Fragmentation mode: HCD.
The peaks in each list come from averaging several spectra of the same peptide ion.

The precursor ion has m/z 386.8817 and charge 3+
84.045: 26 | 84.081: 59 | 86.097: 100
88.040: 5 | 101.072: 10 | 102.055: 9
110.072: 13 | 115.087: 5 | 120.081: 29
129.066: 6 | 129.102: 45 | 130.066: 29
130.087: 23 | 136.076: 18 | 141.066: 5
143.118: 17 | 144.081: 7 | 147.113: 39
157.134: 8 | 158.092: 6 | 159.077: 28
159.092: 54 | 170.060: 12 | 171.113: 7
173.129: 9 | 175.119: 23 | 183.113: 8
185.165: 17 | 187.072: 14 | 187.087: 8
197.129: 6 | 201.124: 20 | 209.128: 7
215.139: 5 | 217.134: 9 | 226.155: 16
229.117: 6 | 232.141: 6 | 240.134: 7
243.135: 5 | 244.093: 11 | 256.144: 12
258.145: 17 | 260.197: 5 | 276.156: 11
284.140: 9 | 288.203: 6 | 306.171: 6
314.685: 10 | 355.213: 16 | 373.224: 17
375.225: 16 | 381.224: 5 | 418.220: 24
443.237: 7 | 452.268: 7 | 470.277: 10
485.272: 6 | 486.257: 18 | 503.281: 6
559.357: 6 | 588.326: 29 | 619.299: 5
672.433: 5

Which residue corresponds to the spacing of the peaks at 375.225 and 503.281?
The spacing comes out at 128.056. That corresponds to glutamine (Q), residue mass 128.059.

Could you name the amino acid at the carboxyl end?
Lysine, i.e. K.

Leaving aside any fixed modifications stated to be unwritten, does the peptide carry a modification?
None to report.

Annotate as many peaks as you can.
147.113 y1, 276.156 y2, 375.225 y3, 503.281 y4, 226.155 b2, 373.224 b3, 470.277 b4, 129.102 y1-H2O, 130.087 y1-NH3, 258.145 y2-H2O, 485.272 y4-H2O, 486.257 y4-NH3, 209.128 b2-NH3, 355.213 b3-H2O, 452.268 b4-H2O, 84.045 imm(E-H2O), 84.081 imm(K-NH3), 101.072 imm(Q), 102.055 imm(E), 120.081 imm(F), 159.092 imm(W)

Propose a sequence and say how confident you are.
KPFPWQVEK
Est. probability: 99%